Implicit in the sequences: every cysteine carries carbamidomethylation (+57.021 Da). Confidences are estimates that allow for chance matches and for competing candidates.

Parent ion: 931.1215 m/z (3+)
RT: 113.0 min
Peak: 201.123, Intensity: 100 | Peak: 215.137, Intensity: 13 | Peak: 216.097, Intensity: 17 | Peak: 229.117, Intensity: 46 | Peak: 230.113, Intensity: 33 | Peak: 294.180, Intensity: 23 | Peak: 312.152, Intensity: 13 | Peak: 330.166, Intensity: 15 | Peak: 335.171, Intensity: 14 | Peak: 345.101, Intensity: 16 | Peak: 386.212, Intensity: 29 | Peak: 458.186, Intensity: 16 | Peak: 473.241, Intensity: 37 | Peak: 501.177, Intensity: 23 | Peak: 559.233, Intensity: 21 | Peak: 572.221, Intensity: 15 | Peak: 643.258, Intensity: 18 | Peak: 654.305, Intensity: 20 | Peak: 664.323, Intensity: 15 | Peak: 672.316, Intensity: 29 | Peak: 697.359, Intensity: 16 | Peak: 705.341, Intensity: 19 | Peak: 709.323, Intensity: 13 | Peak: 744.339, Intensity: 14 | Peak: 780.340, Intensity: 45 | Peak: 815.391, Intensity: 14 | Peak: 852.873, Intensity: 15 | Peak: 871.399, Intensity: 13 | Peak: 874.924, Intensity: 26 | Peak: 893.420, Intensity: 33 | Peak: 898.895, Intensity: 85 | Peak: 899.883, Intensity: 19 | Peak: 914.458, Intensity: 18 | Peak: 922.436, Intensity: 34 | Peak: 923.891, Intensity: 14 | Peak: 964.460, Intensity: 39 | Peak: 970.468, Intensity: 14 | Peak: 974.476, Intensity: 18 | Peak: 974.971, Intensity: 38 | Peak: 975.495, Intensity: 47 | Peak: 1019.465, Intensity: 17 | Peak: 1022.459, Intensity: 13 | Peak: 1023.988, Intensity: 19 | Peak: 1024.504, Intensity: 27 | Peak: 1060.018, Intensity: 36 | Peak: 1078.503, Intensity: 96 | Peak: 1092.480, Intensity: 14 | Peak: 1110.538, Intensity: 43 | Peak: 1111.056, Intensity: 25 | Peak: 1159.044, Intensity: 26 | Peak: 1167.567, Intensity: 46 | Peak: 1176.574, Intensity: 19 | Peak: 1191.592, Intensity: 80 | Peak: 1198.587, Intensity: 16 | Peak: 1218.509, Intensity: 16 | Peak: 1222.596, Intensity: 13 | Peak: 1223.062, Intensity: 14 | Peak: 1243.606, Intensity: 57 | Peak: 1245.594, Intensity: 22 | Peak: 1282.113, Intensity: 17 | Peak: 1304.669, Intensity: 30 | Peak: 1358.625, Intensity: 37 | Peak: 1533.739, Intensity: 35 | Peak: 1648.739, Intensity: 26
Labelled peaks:
| m/z | ion |
|---|---|
| 294.180 | y2 |
| 1243.606 | y10 |
| 1358.625 | y11 |
| 874.924 | y14^2+ |
| 974.971 | y16^2+ |
| 1024.504 | y17^2+ |
| 1060.018 | y18^2+ |
| 1110.538 | y19^2+ |
| 1167.567 | y20^2+ |
| 1282.113 | y22^2+ |
| 229.117 | b2 |
| 330.166 | b3 |
| 744.339 | b7 |
| 654.305 | y5-NH3 |
| 922.436 | y15-H2O^2+ |
| 1159.044 | y20-NH3^2+ |
| 1222.596 | y21-H2O^2+ |
| 1223.062 | y21-NH3^2+ |
| 312.152 | b3-H2O |
| 201.123 | a2 |
Putative IDs: {"DLTQNTAVSIN(deam)FKDPQFAEDYVFK": 0.85, "another sequence or form": 0.15}
Molecular formula: C127H187N29O42
Theoretical neutral mass: 2790.3388 Da
Precursor error: +1.4 ppm
Share of listed intensity explained: 36%
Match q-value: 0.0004
Neutral mass: 2790.343 Da
Order taken from the database: D1-L2, S9-I10, N11-K13, P15-V22, F23-K24

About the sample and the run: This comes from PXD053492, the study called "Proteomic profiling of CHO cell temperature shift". The specimen is from Cricetulus griseus. The sample: strain: CHO-K1 (monoclonal antibody producing); material: cells; medium: SFM-II; treatment: temperature shift to 31 °C. Peptides were produced with trypsin as the protease. The peptide ions were fragmented by HCD; the mass spectrometer was Orbitrap Eclipse.